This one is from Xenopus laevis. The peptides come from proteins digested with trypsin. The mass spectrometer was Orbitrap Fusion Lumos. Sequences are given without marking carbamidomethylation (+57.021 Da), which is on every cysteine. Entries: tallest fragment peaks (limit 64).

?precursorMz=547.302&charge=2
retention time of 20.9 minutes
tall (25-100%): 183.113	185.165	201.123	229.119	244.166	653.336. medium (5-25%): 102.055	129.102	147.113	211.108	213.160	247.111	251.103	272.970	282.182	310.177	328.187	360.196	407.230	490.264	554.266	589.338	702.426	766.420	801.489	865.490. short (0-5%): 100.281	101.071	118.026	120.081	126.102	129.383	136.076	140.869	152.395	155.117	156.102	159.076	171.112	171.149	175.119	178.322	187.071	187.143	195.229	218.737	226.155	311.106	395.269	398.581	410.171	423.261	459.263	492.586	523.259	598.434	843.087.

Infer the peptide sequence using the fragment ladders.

The precursor's neutral mass is 1092.589 Da, given m/z 547.302 and charge 2+.

y ladder from the C-terminus, baseline water + proton = 19.018:
y1 147.113: +128.095 = K
y2 244.166: +97.053 = P
y3 407.230: +163.064 = Y
y4 554.266: +147.036 = M(+15.99)
y5 653.336: +99.070 = V
y6 766.420: +113.084 = L/I
y7 865.490: +99.070 = V
Final y -> MH+: 228.11 = a gap that may be D + L/I, or E + V, or M + P (this step gives no order)

b ladder, read from the N-terminal end, beginning with a proton (1.007):
b2 229.119: +228.112 = a gap that may be D + L/I, or E + V, or M + P (this step gives no order)
b3 328.187: +99.068 = V

Putting the steps together: [gap 228.112]VLVM(+15.99)YPK. This is not a full sequence. Mass does not tell L from I, so L stands for either.

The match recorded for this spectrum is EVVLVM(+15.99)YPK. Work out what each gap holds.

EV weighs 228.111, for the gap of 228.112.
The whole peptide comes to 1092.589 Da, against 1092.589 measured.

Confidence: 0.99
Fragment assignments: 201.123: a2, 229.119: b2, 244.166: y2, 185.165: int VL-CO, 653.336: y5, 766.420: y6, 310.177: b3-H2O, 554.266: y4, 213.160: int VL, 211.108: b2-H2O, 865.490: y7, 407.230: y3, 129.102: y1-H2O, 360.196: int LVM(+15.99), 589.338: y5-CH4SO, 328.187: b3, 147.113: y1, 490.264: y4-CH4SO, 702.426: y6-CH4SO, 801.489: y7-CH4SO, 247.111: int VM(+15.99), 102.055: a1, 423.261: b4-H2O, 136.076: immonium Y, 459.263: int VLVM(+15.99), 523.259: int LVM(+15.99)Y, 311.106: int M(+15.99)Y, 226.155: y2-H2O